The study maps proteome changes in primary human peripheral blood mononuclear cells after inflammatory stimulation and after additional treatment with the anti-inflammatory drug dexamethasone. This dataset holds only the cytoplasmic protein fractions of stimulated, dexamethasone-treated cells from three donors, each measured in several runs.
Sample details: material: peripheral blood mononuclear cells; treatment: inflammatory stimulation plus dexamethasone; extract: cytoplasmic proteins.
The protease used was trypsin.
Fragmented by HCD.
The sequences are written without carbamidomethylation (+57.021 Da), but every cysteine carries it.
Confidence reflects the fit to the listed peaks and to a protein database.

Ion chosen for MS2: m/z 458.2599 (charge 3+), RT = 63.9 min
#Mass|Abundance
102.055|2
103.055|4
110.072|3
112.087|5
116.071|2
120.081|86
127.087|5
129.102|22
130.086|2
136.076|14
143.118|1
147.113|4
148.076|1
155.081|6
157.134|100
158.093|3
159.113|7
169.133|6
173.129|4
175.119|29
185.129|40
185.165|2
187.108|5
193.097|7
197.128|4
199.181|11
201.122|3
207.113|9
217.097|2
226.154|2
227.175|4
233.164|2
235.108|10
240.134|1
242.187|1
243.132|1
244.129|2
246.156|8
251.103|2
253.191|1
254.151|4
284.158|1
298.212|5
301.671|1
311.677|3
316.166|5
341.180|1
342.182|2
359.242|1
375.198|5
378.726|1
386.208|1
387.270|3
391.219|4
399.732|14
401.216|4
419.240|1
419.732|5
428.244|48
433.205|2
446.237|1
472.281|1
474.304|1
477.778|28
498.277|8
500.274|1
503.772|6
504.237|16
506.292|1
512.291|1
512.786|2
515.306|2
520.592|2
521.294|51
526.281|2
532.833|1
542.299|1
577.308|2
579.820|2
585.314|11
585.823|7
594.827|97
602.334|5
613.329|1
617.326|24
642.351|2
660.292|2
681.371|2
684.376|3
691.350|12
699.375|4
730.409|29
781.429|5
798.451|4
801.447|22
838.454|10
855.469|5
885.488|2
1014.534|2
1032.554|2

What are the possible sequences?
AIFSVGPVSPSRR [99%]

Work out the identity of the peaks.
112.087 [Imm-R-NH3]; 120.081 [Imm-F]; 127.087 [int GP-CO]; 155.081 [int GP]; 157.134 [a2]; 158.093 [y1-NH3]; 159.113 [int SV-CO]; 169.133 [int PV-CO]; 175.119 [y1]; 185.129 [b2]; 187.108 [int SV]; 197.128 [int PV]; 207.113 [int FS-CO]; 217.097 [int FS-H2O]; 235.108 [int FS]; 244.129 [int SVG]; 254.151 [int VGP]; 284.158 [int PVS]; 301.671 [y5^2]; 341.180 [int SVGP]; 391.219 [y7-NH3^2]; 399.732 [y7^2]; 401.216 [b4-H2O]; 419.240 [y8-H2O^2]; 419.732 [y8-NH3^2]; 428.244 [y8^2]; 477.778 [y9^2]; 498.277 [y4-NH3]; 512.291 [y10-H2O^2]; 515.306 [y4]; 521.294 [y10^2]; 585.314 [y5-NH3]; 585.823 [y11-H2O^2]; 594.827 [y11^2]; 602.334 [y5]; 684.376 [y6-NH3]; 781.429 [y7-NH3]; 798.451 [y7]; 838.454 [y8-NH3]

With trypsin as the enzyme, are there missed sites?
1 altogether: after R12.

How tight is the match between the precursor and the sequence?
We calculate m/z 458.2614, so the error is -3.2 ppm.

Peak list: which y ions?
y1, y4, y5, y7, y8, y9, y10 and y11.

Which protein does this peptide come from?
Leukocyte immunoglobulin-like receptor subfamily A member 1 (LILRA1, O75019), residues 180 to 192; it is shared, with other genes numbering 3.